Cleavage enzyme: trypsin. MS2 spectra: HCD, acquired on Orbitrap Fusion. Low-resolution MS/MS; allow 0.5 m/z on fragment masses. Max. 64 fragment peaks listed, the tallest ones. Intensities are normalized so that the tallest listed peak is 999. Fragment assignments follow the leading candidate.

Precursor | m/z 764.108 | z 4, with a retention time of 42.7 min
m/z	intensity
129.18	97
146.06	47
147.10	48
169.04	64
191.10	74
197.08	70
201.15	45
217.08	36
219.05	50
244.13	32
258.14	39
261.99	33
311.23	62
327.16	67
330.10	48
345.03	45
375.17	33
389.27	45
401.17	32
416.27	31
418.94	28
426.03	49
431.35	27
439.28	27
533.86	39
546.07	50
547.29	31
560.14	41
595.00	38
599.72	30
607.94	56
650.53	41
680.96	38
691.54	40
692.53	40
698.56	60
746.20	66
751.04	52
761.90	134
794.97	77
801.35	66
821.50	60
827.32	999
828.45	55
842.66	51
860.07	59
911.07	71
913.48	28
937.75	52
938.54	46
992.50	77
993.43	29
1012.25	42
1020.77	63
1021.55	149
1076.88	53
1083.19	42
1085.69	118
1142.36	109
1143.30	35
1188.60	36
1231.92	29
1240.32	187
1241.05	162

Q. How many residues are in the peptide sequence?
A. The peptide has 28 residues.

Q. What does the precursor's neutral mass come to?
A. (m/z − 1.00728) × 4 = 3052.403 Da.

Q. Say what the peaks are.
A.
  431.35 y4
  560.14 y5
  801.35 y7
  911.07 y16++
  992.50 y17++
  1085.69 y19++
  1142.36 y20++
  761.90 y20+++
  1240.32 y22++
  827.32 y22+++
  219.05 b2
  330.10 b3-H2O
  191.10 a2

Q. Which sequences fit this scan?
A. MSEAGVPVIEGYHGDDQSDQHLKEQAGR
Estimated probability: 99%